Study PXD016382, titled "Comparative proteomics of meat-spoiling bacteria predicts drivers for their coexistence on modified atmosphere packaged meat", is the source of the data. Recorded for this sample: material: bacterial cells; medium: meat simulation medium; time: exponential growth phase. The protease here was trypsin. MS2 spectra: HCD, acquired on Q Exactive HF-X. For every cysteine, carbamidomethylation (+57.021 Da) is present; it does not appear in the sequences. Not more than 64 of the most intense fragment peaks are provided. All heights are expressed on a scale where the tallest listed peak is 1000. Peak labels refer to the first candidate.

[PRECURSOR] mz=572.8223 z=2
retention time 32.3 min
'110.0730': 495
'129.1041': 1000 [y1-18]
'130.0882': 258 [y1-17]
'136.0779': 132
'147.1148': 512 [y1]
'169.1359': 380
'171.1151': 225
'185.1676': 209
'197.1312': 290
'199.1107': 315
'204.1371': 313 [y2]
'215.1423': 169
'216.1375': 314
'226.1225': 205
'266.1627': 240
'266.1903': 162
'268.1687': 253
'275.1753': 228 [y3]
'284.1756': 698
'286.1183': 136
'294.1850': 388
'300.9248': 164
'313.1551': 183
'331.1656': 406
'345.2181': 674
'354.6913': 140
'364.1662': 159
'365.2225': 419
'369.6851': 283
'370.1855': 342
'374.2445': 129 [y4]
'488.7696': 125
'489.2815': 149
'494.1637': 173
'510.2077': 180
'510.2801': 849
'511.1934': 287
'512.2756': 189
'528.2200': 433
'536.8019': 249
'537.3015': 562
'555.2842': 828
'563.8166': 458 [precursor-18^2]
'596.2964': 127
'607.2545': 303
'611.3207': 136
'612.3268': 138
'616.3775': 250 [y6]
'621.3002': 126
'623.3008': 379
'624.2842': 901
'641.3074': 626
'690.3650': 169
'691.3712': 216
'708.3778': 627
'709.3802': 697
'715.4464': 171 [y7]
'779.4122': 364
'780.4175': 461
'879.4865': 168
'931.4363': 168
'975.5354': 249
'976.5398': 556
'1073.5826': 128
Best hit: EGDKVLEVAGK, highly likely, 90%
Modified residues: none
Calculated monoisotopic mass: 1143.6136 Da
Error: +14.4 ppm
Explained intensity: 16%
Bonds covered: 6 of 10
Observed mass: 1143.630 Da
Order not shown by the fragments: E1-K4, L6-E7
Looks chimeric with: QNNGNIPPVAPTPEHK (3+, m/z 571.64): y2 at 284.18 | b5 at 528.22 | y5 at 611.32 | b6 at 641.31 | y6 at 708.38 | y7 at 779.41 | y9 at 975.54